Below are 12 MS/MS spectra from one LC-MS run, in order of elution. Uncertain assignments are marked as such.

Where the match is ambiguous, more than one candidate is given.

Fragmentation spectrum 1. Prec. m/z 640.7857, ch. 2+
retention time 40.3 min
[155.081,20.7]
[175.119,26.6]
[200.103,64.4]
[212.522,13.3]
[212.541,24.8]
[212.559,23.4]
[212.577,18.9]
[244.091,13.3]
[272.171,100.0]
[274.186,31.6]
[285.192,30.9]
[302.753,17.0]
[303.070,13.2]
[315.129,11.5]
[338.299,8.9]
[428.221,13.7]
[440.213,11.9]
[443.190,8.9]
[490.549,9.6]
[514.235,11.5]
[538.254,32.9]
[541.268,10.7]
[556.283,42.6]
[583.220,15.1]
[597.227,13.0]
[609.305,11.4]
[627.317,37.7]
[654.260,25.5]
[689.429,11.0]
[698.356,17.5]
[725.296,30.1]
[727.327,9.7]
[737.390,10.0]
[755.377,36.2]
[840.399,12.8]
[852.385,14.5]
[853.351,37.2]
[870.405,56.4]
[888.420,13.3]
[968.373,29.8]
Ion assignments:
- 175.119: y1
- 200.103: b3
- 244.091: int DGA
- 272.171: y2
- 315.129: int DGAA
- 428.221: b5
- 538.254: b7-H2O
- 556.283: b7
- 583.220: y5
- 609.305: b8-H2O
- 627.317: b8
- 654.260: y6
- 698.356: b9
- 725.296: y7
- 755.377: b10
- 853.351: y9
- 870.405: y10-H3PO4
- 968.373: y10
Sequences that fit:
  AGALDGAAAGSS[Phospho]PR [toss-up]

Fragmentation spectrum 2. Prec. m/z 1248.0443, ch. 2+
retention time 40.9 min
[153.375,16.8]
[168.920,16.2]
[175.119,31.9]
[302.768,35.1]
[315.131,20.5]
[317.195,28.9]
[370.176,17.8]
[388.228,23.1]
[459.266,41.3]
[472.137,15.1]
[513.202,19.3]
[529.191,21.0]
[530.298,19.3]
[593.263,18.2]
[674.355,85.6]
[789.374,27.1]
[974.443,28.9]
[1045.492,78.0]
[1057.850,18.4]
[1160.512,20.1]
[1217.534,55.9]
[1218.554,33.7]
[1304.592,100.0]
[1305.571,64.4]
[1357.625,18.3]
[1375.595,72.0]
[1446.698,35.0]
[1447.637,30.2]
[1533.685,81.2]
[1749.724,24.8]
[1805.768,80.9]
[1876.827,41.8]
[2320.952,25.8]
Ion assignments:
- 175.119: y1
- 315.131: int DGAA
- 317.195: y3
- 388.228: y4
- 459.266: y5
- 529.191: b6-H2O
- 530.298: y6
- 674.355: y8
- 789.374: y9
- 974.443: y23²⁺
- 1045.492: y12
- 1160.512: y13
- 1217.534: y14
- 1304.592: y15
- 1357.625: y16-H2O
- 1375.595: y16
- 1533.685: y18
- 1805.768: y21
- 1876.827: y22
Sequences that fit:
  SSEDGAAAGSQSAASGDAGQDGSAAAAAR via the M+1 peak [near certain]

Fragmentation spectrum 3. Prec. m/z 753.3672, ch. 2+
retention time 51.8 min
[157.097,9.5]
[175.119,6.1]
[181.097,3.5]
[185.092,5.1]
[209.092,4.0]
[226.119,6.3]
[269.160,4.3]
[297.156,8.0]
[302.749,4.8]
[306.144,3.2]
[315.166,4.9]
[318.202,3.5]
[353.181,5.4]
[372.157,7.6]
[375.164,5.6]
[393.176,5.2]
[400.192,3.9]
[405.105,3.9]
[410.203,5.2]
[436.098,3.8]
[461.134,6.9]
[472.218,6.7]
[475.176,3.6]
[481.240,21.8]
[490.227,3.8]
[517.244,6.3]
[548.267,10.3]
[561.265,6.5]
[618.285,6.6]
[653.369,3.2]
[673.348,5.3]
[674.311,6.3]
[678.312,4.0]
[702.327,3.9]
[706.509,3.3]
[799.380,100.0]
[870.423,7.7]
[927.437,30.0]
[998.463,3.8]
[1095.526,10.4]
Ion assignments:
- 157.097: int PS-CO
- 175.119: y1
- 185.092: int PS
- 209.092: b2-NH3
- 226.119: b2
- 297.156: int PAGA
- 306.144: b3-NH3
- 353.181: int PSPA
- 393.176: b4-NH3
- 400.192: y11²⁺
- 410.203: b4
- 481.240: int PSPAGA
- 490.227: b5-NH3
- 517.244: y7
- 548.267: y15²⁺
- 561.265: b6-NH3
- 618.285: b7-NH3
- 702.327: y10
- 799.380: y11
- 870.423: y12
- 927.437: y13
- 1095.526: y15
Sequences that fit:
  QPPSPAGAPGGAGGGGGGR via the M+1 peak [near certain]

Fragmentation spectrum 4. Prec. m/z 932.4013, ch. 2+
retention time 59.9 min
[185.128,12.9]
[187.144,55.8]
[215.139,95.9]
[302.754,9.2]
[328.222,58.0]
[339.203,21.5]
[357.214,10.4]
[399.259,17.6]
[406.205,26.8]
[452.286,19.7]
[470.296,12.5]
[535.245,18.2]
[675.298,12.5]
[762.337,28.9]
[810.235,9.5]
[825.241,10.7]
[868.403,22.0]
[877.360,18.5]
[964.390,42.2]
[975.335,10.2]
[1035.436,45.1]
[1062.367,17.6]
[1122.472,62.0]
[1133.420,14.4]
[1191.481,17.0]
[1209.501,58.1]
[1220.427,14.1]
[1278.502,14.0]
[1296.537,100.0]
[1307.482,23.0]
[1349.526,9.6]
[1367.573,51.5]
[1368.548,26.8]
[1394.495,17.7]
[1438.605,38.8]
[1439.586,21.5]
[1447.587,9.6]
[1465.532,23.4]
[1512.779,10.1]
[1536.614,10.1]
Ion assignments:
- 185.128: int LA
- 187.144: a2
- 215.139: b2
- 328.222: b3
- 399.259: b4
- 406.205: y4
- 452.286: b5-H2O
- 470.296: b5
- 535.245: y5
- 675.298: y7-H3PO4
- 762.337: y8-H3PO4
- 877.360: y9-H3PO4
- 964.390: y10-H3PO4
- 975.335: y9
- 1035.436: y11-H3PO4
- 1062.367: y10
- 1122.472: y12-H3PO4
- 1133.420: y11
- 1209.501: y13-H3PO4
- 1220.427: y12
- 1296.537: y14-H3PO4
- 1307.482: y13
- 1367.573: y15-H3PO4
- 1394.495: y14
- 1438.605: y16-H3PO4
- 1465.532: y15
Sequences that fit:
  TLLAASSSASDSAS[Phospho]ESGSR [likely]
  TLLAASSSASDS[Phospho]ASESGSR [long shot]

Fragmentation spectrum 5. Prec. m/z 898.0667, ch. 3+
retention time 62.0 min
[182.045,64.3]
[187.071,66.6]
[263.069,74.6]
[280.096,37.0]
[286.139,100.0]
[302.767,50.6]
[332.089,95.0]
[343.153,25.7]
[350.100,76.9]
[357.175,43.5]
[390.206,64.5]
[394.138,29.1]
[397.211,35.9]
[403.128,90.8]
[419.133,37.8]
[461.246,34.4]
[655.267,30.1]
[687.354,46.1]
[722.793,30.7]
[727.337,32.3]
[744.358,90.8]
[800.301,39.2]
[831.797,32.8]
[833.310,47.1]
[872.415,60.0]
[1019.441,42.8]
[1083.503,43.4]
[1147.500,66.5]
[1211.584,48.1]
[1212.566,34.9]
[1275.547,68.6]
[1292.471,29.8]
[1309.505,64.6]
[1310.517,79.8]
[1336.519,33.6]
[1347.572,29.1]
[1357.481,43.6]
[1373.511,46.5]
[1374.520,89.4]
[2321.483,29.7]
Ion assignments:
- 187.071: b2
- 286.139: b3
- 357.175: b4
- 390.206: y4
- 461.246: y5
- 727.337: y8-NH3
- 744.358: y8
- 872.415: y9
- 1019.441: y10
- 1083.503: y12-CH4SO
- 1147.500: y12
- 1275.547: y14
Sequences that fit:
  DAVAGSGATDAEAGTAAGAGAM[Oxidation]QGPEAGTGR via the M+1 peak [very likely]

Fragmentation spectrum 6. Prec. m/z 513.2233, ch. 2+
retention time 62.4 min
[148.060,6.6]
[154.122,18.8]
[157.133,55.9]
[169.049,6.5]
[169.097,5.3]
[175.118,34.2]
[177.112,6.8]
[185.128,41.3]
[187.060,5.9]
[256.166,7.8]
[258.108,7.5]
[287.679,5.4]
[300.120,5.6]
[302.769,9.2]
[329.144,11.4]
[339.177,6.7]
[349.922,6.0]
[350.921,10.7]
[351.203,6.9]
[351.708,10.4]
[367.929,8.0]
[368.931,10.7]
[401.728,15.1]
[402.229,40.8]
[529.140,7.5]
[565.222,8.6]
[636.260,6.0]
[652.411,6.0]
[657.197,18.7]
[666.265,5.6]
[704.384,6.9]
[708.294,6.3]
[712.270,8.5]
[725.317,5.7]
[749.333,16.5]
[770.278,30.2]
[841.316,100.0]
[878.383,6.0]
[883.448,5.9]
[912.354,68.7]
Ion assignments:
- 148.060: y1
- 157.133: a2
- 185.128: b2
- 256.166: b3
- 529.140: y4
- 657.197: y5
- 770.278: y6
- 841.316: y7
- 878.383: b8
- 912.354: y8
Sequences that fit:
  LAALQDDEE plus a sodium ion in place of a proton (+21.982 Da), site not determined [very likely]

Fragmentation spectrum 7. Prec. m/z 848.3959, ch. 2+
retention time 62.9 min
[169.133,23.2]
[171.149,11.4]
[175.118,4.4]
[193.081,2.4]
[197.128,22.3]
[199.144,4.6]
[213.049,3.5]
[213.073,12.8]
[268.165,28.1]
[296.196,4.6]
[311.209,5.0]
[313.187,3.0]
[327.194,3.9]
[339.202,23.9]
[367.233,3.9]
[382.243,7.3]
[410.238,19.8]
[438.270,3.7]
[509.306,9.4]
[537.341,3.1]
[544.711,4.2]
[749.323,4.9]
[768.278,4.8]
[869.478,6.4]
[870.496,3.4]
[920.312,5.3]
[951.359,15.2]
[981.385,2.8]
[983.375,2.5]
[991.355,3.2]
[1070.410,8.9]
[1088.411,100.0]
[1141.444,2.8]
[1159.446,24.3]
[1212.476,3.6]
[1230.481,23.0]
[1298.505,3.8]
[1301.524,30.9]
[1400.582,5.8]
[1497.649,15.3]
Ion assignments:
- 169.133: int VP-CO
- 171.149: a2
- 193.081: y2
- 197.128: int VP
- 199.144: b2
- 268.165: int PVA
- 296.196: b3
- 313.187: int VAAA
- 339.202: int PVAA
- 367.233: int VPVA
- 410.238: int PVAAA
- 537.341: b6
- 920.312: y11
- 991.355: y12
- 1070.410: y13-H2O
- 1088.411: y13
- 1141.444: y14-H2O
- 1159.446: y14
- 1212.476: y15-H2O
- 1230.481: y15
- 1301.524: y16
- 1400.582: y17
- 1497.649: y18
Sequences that fit:
  VVPVAAAPAGSSSGSDAGSS and a sodium ion in place of a proton (+21.982 Da), position not fixed by the fragments [toss-up]

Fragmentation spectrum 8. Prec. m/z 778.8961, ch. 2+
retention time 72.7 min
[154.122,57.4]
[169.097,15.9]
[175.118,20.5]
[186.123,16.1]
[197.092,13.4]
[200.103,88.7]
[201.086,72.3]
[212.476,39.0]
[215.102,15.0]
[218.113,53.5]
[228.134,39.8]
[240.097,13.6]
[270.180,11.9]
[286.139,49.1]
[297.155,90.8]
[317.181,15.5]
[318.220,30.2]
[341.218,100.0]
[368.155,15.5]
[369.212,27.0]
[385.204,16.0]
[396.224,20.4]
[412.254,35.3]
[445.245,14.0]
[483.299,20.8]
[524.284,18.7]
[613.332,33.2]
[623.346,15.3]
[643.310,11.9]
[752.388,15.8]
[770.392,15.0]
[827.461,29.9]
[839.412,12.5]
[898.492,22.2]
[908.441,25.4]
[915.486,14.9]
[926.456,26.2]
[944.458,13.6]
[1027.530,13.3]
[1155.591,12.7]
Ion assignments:
- 200.103: y2-H2O
- 201.086: y2-NH3
- 218.113: y2
- 297.155: int PAQ
- 317.181: y3
- 341.218: b3
- 396.224: int PAQV
- 412.254: b4
- 445.245: y4
- 483.299: b5
- 524.284: int PAQVQ
- 613.332: y6
- 623.346: b7-H2O
- 752.388: b8-H2O
- 770.392: b8
- 839.412: b9-H2O
- 926.456: b10-H2O
- 944.458: b10
Sequences that fit:
  AAK[Butyryl]AAGTESSPAQVQA [very likely]

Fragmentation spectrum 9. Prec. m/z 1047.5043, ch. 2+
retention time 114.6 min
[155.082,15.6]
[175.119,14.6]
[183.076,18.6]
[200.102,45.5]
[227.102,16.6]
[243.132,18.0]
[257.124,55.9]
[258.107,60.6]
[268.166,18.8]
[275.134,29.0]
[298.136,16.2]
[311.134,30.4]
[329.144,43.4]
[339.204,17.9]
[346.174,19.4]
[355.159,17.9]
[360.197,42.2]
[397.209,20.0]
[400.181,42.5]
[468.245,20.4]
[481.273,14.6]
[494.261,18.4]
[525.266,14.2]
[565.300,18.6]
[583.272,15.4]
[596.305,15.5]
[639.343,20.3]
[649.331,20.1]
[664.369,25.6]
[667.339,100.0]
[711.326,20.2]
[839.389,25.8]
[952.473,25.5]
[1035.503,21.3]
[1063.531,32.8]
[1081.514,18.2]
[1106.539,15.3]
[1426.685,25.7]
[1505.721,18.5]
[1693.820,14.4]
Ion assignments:
- 200.102: int AAG
- 257.124: y3-H2O
- 258.107: y3-NH3
- 268.166: int PGL
- 275.134: y3
- 298.136: int PEA
- 329.144: y4-NH3
- 346.174: y4
- 355.159: int AGEP
- 397.209: int EPGL
- 400.181: b5
- 494.261: int PGLPE
- 565.300: int PGLPEA
- 583.272: int PEAVGE
- 639.343: a8
- 649.331: b8-H2O
- 667.339: b8
- 1063.531: b12
- 1426.685: y15
- 1505.721: b17
- 1693.820: y18
Sequences that fit:
  AAAGEPGLPEAVGEQGAIEAQGA via the M+1 peak [very likely]

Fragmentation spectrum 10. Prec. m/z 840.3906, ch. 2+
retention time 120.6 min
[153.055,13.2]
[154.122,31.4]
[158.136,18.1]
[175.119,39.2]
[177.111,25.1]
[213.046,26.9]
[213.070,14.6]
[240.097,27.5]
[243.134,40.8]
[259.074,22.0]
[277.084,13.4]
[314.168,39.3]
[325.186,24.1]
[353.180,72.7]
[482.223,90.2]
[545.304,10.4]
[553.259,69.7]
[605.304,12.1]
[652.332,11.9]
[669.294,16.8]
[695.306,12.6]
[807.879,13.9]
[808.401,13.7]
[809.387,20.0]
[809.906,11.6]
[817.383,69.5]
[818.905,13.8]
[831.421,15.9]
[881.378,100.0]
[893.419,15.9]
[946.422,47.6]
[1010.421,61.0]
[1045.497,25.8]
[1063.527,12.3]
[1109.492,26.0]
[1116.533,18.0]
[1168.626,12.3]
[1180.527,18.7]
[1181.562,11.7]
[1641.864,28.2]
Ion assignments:
- 175.119: y1
- 240.097: b2-NH3
- 243.134: int LE
- 314.168: int LEA
- 353.180: b3-NH3
- 482.223: b4-NH3
- 553.259: b5-NH3
- 605.304: y5-CH4SO
- 652.332: b6-NH3
- 669.294: y5
- 817.383: y7-CH4SO
- 881.378: y7
- 946.422: y8-CH4SO
- 1010.421: y8
- 1045.497: y9-CH4SO
- 1109.492: y9
- 1116.533: y10-CH4SO
- 1180.527: y10
Sequences that fit:
  QQLEAVEPDFEAM[Oxidation]R via the M+1 peak [likely]
  Q[Deamidated]QLEAVEPDFEAM[Oxidation]R [long shot]

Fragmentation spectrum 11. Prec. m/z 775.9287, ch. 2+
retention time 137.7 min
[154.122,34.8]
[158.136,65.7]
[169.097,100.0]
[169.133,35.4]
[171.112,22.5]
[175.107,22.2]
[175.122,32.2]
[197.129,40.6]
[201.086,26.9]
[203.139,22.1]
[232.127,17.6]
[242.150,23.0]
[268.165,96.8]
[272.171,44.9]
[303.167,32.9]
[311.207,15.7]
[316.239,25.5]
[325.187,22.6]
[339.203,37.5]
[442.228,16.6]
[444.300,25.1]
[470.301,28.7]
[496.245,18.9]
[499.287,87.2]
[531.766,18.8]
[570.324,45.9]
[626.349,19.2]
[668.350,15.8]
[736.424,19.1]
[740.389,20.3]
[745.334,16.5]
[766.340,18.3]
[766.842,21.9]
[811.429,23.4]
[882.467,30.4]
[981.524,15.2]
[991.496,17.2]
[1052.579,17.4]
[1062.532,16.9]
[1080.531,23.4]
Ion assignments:
- 175.107: y2
- 201.086: b2
- 232.127: y3
- 242.150: int LAG
- 268.165: int VAP
- 303.167: y4
- 325.187: int PVAG
- 339.203: int AVAP
- 442.228: b4
- 499.287: y6
- 570.324: y7
- 626.349: b6
- 740.389: b8
- 811.429: b9
- 882.467: b10
- 981.524: b11
- 1052.579: b12
Sequences that fit:
  AELQLAGGAAVAPVAGGV [near certain]

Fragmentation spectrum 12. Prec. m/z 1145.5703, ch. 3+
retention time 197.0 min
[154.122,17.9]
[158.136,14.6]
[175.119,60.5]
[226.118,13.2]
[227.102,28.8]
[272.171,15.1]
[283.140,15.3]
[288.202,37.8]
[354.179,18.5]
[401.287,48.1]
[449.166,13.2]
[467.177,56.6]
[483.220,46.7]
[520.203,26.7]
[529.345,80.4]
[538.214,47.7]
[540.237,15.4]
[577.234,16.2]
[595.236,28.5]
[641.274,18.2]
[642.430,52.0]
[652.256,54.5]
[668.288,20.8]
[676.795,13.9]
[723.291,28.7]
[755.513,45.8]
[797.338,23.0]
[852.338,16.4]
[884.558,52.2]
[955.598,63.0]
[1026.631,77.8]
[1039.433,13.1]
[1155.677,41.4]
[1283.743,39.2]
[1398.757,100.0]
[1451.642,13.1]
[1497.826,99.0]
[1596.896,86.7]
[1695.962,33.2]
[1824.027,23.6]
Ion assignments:
- 175.119: y1
- 226.118: int PAG
- 227.102: int EP
- 283.140: int PAGG
- 288.202: y2
- 354.179: int PAGGA
- 401.287: y3
- 467.177: b4-NH3
- 483.220: int PAGGAE
- 529.345: y4
- 538.214: b5-NH3
- 595.236: b6-NH3
- 642.430: y5
- 652.256: b7-NH3
- 723.291: b8-NH3
- 755.513: y6
- 852.338: b9-NH3
- 884.558: y7
- 955.598: y8
- 1026.631: y9
- 1155.677: y10
- 1283.743: y11
- 1398.757: y12
- 1497.826: y13
- 1596.896: y14
- 1695.962: y15
- 1824.027: y17
Sequences that fit:
  QEEPAGGAEGGAEGGQGGAGAVVVDQEAAELLQLLR via the M+1 peak [very likely]

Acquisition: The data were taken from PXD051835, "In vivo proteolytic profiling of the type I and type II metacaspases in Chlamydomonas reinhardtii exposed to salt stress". organism=Chlamydomonas reinhardtii. Protease for the digest: trypsin. MS instrument: Q Exactive HF | fragmentation: HCD.